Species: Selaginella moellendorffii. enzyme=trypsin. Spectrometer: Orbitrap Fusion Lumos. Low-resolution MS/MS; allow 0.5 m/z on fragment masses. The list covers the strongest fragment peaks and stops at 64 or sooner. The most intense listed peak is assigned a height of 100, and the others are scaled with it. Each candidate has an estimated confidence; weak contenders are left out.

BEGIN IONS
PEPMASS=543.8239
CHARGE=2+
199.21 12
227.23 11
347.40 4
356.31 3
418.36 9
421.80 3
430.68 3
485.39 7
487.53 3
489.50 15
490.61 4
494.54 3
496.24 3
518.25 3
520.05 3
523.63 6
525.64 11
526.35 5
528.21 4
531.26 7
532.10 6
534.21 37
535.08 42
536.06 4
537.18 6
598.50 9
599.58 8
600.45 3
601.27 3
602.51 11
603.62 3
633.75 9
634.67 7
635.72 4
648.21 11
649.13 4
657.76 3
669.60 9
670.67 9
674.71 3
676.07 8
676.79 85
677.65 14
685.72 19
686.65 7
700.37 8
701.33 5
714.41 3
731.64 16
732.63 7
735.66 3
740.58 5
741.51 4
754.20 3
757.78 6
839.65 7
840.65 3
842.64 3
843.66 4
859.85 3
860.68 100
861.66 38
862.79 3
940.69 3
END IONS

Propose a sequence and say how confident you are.
- LIEELAAVTK: 99%

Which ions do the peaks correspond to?
199.21 [a2] | 227.23 [b2] | 347.40 [y3] | 356.31 [b3] | 418.36 [y4] | 485.39 [b4] | 489.50 [y5] | 490.61 [y5 13C] | 535.08 [precursor-H2O++] | 598.50 [b5] | 602.51 [y6] | 603.62 [y6 13C] | 669.60 [b6] | 731.64 [y7] | 732.63 [y7 13C] | 740.58 [b7] | 839.65 [b8] | 840.65 [b8 13C] | 842.64 [y8-H2O] | 843.66 [y8-NH3] | 860.68 [y8] | 861.66 [y8 13C] | 940.69 [b9]

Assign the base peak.
Ion: y8. m/z: 860.68. Corresponds to the last 8 residues (EELAAVTK), charge 1+.